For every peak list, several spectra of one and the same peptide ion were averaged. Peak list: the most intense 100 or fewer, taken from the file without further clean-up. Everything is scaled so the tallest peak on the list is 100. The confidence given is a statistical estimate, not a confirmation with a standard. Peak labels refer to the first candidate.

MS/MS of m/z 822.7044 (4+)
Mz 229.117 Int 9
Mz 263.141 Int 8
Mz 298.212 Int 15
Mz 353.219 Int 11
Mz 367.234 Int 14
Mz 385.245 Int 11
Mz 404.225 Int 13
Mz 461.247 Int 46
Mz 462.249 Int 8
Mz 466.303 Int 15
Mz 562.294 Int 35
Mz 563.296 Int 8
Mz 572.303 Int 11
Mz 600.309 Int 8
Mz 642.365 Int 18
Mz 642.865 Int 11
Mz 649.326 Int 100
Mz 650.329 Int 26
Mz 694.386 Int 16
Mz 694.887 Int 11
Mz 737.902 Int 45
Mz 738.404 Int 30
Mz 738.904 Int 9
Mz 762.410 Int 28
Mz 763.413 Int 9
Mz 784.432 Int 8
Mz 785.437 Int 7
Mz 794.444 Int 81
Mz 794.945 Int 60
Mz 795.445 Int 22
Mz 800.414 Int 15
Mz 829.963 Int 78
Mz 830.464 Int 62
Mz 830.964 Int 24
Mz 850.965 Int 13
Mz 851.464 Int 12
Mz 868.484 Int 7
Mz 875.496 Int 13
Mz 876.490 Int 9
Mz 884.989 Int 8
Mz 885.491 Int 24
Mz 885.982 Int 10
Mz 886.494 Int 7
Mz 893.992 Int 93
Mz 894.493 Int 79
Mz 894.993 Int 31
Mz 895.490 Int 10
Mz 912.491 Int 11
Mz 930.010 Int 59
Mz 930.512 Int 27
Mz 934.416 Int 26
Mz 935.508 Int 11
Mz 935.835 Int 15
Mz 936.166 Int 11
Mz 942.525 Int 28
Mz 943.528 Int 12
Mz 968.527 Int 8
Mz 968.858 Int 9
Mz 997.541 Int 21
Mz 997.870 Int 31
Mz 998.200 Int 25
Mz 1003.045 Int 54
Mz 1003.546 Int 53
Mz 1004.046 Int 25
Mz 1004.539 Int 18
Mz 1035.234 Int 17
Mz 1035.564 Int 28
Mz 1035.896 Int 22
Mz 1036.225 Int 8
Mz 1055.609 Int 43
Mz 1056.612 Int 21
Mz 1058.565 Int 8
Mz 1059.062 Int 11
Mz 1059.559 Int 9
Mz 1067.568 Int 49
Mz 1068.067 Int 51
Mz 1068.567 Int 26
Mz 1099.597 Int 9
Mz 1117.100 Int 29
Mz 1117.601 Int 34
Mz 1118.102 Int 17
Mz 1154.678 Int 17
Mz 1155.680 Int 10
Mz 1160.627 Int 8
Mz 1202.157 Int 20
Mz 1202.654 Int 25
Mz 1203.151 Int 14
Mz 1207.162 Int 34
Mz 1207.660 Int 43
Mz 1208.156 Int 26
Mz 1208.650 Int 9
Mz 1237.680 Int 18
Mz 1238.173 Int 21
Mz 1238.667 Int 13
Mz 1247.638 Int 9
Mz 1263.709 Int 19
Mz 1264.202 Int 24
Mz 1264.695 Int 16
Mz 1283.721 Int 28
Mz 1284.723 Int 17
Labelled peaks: y4 404.23, y5 461.25, y6 562.29, y7 649.33, y8 762.41, y9 875.50, y12 1160.63, y14^2 694.39, y15^2 737.90, y16^2 794.44, y17^2 829.96, y18^2 893.99, y20^2 1003.05, y21^2 1067.57, y22^2 1117.10, y24^2 1202.16, y25^2 1237.68, y28^3 935.51, y29^3 968.53, y30^3 997.54, y31^3 1035.23, b3 298.21, b4 385.25, b10 942.53, b11 1055.61, b12 1154.68, b13 1283.72, b13^2 642.37, b17^2 850.97, b24^2 1207.16, b25^2 1263.71, y12-NH3^2 572.30, y18-H2O^2 884.99, y21-H2O^2 1058.57, b4-H2O 367.23, b5-H2O 466.30, b9-NH3 868.48, internal VE 229.12, y5 iso1 462.25, y6 iso1 563.30, b13^2 iso1 642.87, y7 iso1 650.33, y14^2 iso1 694.89, y15^2 iso1 738.40, y15^2 iso2 738.90, y8 iso1 763.41, y16^2 iso1 794.95, y16^2 iso2 795.45, y17^2 iso1 830.46, y17^2 iso2 830.96, b17^2 iso1 851.46, y9 iso1 876.49, y18^2 iso1 894.49, y18^2 iso2 894.99, y18^2 iso3 895.49, y28^3 iso1 935.84, y28^3 iso2 936.17, b10 iso1 943.53, y29^3 iso1 968.86, y30^3 iso1 997.87, y30^3 iso2 998.20, y20^2 iso1 1003.55, y20^2 iso2 1004.05, y20^2 iso3 1004.54, y31^3 iso1 1035.56, y31^3 iso2 1035.90, y31^3 iso3 1036.23, b11 iso1 1056.61, y21-H2O^2 iso1 1059.06, y21-H2O^2 iso2 1059.56, y21^2 iso1 1068.07, y21^2 iso2 1068.57, y22^2 iso1 1117.60, y22^2 iso2 1118.10, b12 iso1 1155.68, y24^2 iso1 1202.65, y24^2 iso2 1203.15, b24^2 iso1 1207.66, b24^2 iso2 1208.16, b24^2 iso3 1208.65, y25^2 iso1 1238.17, y25^2 iso2 1238.67, b25^2 iso1 1264.20, b25^2 iso2 1264.70, b13 iso1 1284.72
ID: ALLSVSDKAGIVEFAQALSARGVELLSTGGTAR
Estimated probability: 99%
Modifications: none | Chemical formula: C143H243N41O47 | Calculated monoisotopic mass: 3286.7885 Da | Backbone bonds with an ion: 22 of 32 | Protein: Bifunctional purine biosynthesis protein PurH (purH, P15639) | Order not fixed by the main ion series: A1-L2, S6-K8, F14-A15, A20-R21, G22-E24, G30-R33

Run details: Sample species: Escherichia coli. Fragmentation type: HCD.